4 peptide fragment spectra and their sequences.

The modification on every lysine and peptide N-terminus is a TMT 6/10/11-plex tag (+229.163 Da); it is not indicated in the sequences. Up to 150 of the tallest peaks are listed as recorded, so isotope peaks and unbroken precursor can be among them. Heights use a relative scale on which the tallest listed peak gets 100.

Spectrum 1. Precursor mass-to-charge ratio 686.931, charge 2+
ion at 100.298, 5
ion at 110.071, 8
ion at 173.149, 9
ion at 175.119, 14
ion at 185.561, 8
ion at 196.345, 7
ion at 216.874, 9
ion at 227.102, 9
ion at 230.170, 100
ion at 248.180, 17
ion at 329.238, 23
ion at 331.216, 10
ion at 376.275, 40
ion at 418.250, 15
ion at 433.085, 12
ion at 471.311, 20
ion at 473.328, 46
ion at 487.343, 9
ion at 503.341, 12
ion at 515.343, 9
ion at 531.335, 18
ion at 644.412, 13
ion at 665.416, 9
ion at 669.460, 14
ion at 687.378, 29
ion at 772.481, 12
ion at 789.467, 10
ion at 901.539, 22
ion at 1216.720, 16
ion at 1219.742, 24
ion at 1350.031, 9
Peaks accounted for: 376.275 y1 +K | 473.328 y2 +P | 331.216 b1 +T | 418.250 b2 +S | 531.335 b3 +L | 644.412 b4 +L | 772.481 b5 +Q | 503.341 a3 | 230.170 tag ion
Possible sequences: {"TSLLQQPK": "99%"}
Mods: only the fixed ones; Bond coverage: 7 of 7; Observed mass: 1371.847 Da

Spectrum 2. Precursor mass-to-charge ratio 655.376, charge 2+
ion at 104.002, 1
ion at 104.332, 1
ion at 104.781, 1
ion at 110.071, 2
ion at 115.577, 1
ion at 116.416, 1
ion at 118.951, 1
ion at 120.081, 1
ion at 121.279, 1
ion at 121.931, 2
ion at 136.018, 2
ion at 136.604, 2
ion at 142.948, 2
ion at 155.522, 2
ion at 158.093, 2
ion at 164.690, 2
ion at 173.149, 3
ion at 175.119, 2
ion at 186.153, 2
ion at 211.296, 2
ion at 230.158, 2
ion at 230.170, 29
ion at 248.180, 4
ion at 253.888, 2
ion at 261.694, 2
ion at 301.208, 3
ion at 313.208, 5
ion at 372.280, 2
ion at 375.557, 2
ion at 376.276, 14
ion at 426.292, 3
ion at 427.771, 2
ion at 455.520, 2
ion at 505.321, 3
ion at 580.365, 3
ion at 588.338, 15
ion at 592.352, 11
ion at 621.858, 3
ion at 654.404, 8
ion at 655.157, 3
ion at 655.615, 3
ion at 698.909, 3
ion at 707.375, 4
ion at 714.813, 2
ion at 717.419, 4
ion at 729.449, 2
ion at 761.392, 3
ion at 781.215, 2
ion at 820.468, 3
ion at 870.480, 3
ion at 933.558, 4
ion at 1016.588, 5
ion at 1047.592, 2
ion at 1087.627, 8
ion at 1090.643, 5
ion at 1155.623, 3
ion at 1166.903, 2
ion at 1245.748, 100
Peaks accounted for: 376.276 y1 +K | 505.321 y2 +E | 592.352 y3 +S | 707.375 y4 +D | 820.468 y5 +L | 933.558 y6 +L | 426.292 b2-CH4SO | 654.404 b4-CH4SO | 870.480 b6-CH4SO | 230.170 tag ion
Possible sequences: {"M[Oxidation]LLDSEK": "90%"}
Mods: oxidation on M1; Bond coverage: 6 of 6; Observed mass: 1308.737 Da

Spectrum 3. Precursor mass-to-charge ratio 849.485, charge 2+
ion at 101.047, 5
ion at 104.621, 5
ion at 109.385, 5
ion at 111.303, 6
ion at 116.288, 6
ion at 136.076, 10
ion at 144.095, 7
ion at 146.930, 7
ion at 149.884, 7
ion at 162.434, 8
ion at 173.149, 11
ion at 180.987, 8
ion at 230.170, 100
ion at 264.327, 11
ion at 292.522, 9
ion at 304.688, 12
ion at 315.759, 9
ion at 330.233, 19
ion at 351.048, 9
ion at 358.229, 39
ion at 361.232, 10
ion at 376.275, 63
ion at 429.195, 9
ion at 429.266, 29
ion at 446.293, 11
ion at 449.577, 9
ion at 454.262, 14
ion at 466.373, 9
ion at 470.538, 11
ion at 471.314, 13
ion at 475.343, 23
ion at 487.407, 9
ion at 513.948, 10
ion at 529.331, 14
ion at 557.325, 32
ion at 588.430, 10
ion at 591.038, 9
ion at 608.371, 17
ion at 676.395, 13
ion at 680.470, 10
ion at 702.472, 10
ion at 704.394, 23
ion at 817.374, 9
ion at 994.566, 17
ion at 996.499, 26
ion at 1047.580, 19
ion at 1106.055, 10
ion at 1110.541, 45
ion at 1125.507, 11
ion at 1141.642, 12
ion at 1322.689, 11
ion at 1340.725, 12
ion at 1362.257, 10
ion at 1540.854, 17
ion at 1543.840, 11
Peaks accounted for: 376.275 y1 +K | 475.343 y2 +V | 588.430 y3 +I | 702.472 y4 +N | 1141.642 y7 +FYE | 358.229 b1 +Q | 429.266 b2 +A | 557.325 b3 +Q | 704.394 b4 +F | 996.499 b6 +YE | 1110.541 b7 +N | 1322.689 b9 +IV | 330.233 a1 | 529.331 a3 | 676.395 a4 | 136.076 Y immonium | 230.170 tag ion
Possible sequences: {"QAQFYENIVK": "99%"}
Mods: only the fixed ones; Bond coverage: 8 of 9; Observed mass: 1696.955 Da

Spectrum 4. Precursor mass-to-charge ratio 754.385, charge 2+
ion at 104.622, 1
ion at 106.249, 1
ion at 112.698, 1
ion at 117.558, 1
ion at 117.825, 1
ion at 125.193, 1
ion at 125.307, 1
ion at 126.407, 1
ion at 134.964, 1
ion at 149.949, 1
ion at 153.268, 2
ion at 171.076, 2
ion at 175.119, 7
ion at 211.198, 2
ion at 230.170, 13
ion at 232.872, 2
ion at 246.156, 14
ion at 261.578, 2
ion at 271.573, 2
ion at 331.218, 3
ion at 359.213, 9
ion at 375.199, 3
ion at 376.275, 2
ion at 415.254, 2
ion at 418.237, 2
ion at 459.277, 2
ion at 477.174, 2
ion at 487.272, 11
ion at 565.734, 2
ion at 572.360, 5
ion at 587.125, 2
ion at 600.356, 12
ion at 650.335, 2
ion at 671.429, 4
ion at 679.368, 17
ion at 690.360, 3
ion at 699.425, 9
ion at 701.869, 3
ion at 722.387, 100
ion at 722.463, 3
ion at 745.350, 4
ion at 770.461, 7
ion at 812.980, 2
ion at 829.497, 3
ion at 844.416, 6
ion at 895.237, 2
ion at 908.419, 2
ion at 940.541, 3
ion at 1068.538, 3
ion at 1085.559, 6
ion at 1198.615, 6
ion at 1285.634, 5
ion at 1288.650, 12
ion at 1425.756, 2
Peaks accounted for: 175.119 y1 +R | 246.156 y2 +A | 375.199 y3 +E | 908.419 y8 | 359.213 b1 +E | 487.272 b2 +Q | 600.356 b3 +L | 699.425 b4 +V | 770.461 b5 +A | 745.350 y7-CH4SO | 844.416 y8-CH4SO | 1085.559 y10-CH4SO | 1198.615 b9-CH4SO | 331.218 a1 | 459.277 a2 | 572.360 a3 | 671.429 a4 | 722.387 precursor-CH4SO++ | 230.170 tag ion
Possible sequences: {"EQLVASM[Oxidation]EEAR": "99%"}
Mods: oxidation on M7; Bond coverage: 8 of 10; Observed mass: 1506.755 Da

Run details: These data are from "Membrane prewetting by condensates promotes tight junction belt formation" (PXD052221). This one is from Canis lupus familiaris. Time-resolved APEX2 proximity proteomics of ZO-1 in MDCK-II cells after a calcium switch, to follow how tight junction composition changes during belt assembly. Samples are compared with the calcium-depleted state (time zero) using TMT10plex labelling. The enzyme used for digestion was trypsin. Measured on Orbitrap Fusion Lumos.